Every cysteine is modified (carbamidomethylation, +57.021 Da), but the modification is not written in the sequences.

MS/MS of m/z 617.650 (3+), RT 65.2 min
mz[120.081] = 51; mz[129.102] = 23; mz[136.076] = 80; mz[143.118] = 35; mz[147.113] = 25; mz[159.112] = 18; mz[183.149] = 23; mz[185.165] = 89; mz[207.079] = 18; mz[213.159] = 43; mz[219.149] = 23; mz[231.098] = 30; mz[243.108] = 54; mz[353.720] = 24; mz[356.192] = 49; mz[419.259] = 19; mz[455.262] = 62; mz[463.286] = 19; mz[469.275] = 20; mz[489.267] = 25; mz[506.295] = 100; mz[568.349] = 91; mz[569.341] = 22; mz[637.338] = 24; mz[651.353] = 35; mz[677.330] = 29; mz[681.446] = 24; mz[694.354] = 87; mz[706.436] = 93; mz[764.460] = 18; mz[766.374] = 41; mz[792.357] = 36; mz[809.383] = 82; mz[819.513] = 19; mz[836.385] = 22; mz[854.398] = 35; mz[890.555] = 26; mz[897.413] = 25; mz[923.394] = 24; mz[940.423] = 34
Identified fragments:
y4 506.295
b5 568.349
a2 185.165
y6 694.354
y7 809.383
b4 455.262
int. NQ 243.108
int. INQ 356.192
b2 213.159
y7-NH3 792.357
y8 940.423
int. TE 231.098
y6-NH3 677.330
y1 147.113
y4-NH3 489.267
y5 637.338
y8-NH3 923.394
y1-H2O 129.102
int. INQI 469.275
y3 419.259
b7-H2O 764.460
Best match: VINQILTEMDGMSTK[Carbamyl]K
Estimated confidence: 90%
Not ruled out: none in contention
Calculated mass: 1849.9278 Da | Cleavages seen: 10 of 15 | Protein: Transitional endoplasmic reticulum ATPase (VCP, P55072) | Protein's organism: Homo sapiens | Neutral mass: 1849.928 Da

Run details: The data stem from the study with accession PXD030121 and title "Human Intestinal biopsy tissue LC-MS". Species: Homo sapiens. Enzyme used for proteolysis: trypsin. MS instrument: Orbitrap Exploris 480 | fragmentation: HCD.